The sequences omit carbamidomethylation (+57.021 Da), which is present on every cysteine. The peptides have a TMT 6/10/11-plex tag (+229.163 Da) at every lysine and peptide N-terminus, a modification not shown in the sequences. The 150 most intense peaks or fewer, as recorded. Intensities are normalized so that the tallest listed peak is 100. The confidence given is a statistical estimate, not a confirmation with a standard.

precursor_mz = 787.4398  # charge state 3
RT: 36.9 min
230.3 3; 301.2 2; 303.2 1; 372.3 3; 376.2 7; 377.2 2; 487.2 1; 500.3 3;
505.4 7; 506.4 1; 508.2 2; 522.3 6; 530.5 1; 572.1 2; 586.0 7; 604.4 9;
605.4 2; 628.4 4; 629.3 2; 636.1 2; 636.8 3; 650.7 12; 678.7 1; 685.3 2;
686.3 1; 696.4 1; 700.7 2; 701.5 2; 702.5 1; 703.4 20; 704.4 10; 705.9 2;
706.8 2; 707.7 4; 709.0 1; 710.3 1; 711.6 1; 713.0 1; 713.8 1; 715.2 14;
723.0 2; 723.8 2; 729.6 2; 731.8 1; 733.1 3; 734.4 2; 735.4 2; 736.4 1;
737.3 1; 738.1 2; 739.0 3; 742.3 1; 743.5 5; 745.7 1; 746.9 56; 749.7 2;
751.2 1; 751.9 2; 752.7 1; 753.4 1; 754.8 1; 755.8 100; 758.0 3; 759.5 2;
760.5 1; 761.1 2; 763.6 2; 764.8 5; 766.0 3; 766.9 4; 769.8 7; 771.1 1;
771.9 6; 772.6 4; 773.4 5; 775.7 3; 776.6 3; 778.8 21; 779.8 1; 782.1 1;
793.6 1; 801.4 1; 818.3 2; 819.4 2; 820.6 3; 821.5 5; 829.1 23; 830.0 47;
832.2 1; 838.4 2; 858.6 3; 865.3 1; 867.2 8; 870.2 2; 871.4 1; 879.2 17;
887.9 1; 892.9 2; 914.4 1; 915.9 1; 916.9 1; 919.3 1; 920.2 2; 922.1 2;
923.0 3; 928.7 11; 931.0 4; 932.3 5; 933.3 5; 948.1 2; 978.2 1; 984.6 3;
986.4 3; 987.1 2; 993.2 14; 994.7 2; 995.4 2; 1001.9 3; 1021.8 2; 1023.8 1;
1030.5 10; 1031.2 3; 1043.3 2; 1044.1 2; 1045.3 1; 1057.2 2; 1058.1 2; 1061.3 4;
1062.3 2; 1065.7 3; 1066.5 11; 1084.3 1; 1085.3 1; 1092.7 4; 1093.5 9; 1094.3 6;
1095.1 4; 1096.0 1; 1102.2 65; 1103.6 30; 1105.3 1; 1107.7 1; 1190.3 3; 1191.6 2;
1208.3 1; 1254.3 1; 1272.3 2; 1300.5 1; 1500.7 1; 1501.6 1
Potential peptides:
* AAQQGKQEENDVVEK, confident, 99%
Molecular formula: C92[13C]12H173N24[15N]3O34 | Calculated monoisotopic mass: 2359.2952 Da | Intensity explained: 25% | From protein: Sorting nexin-8 (SNX8, Q9Y5X2) | Protein positions: 302-316 | Observed mass: 2359.298 Da
Ion assignments: 301.2 b1+, 372.3 b2+, 376.2 y1+, 377.2 y1+ isotope, 500.3 b3+, 505.4 y2+, 506.4 y2+ isotope, 586.0 b7++, 604.4 y3+, 605.4 y3+ isotope, 628.4 b4+, 629.3 b4+ isotope, 650.7 b8++, 703.4 y4+, 704.4 y4+ isotope, 715.2 b9++, 771.9 b10++, 829.1 b11++ or y10-H2O++, 838.4 y10++, 867.2 y11++, 879.2 b12++, 928.7 b13++, 931.0 y12++, 993.2 b14++, 1030.5 y14++

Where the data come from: Sample species: Homo sapiens. Sample conditions: run type: fraction series; material: hiPSC-derived pancreatic endocrine cells and adult pancreatic islets (mixed in TMT pool); extract: basic pH reversed-phase peptide fraction. Enzyme used for proteolysis: trypsin. Which instrument and fragmentation? Orbitrap Fusion and CID. Fragment masses are of low resolution, good to about 0.5 m/z.